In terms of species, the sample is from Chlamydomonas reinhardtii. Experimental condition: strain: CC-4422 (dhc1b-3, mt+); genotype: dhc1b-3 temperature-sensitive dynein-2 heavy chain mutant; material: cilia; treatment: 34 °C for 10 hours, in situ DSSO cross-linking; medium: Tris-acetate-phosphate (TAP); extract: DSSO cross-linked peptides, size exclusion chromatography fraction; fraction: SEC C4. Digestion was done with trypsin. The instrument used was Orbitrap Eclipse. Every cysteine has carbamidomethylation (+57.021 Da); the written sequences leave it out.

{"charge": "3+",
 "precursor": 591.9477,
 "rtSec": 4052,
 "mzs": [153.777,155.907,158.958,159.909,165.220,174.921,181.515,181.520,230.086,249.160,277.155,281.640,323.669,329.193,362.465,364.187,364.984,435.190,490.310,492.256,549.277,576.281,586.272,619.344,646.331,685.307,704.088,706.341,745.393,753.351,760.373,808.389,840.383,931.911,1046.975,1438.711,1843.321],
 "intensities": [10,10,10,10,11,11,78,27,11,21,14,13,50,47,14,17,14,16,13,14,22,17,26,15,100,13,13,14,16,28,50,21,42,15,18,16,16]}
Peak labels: y3 +PGR at 329.193; y4 +Y at 492.256; y5 +G at 549.277; y6 +P at 646.331; y6++ at 323.669; y7 +N at 760.373; b4 at 435.190; precursor-NH3+++ at 586.272
Potential peptides: {"STVM(+15.99)AFITM(+15.99)NPGYPGR": 0.90}
Calculated monoisotopic mass: 1772.8226 Da; Mass error: -0.7 ppm; Matched intensity: 38%; Backbone bonds with an ion: 6 of 15; Measured neutral mass: 1772.821 Da